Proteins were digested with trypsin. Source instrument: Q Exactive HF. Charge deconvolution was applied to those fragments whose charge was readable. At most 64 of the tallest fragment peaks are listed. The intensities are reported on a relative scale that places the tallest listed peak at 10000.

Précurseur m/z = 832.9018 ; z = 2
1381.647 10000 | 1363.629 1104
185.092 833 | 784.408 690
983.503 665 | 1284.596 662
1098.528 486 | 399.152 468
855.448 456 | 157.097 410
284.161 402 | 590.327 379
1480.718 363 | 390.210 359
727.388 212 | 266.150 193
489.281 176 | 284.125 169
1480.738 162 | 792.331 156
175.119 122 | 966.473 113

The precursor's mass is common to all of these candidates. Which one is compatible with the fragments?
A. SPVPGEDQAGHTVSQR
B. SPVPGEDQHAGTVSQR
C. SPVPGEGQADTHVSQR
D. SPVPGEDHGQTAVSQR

A - SPVPGEDQAGHTVSQR. Matched b and y ions stand at 14 for A, 12 for B, 10 for C and 10 for D.

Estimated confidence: 99%
Marked peaks:
1381.647: y13
1363.629: y13-H2O
185.092: b2
784.408: y7
983.503: y9
1284.596: y12
1098.528: y10
399.152: int PGED
855.448: y8
157.097: a2
284.161: b3
590.327: y5
1480.718: y14
390.210: y3
727.388: y6
266.150: b3-H2O
489.281: y4
284.125: int PGE
175.119: y1
966.473: y9-NH3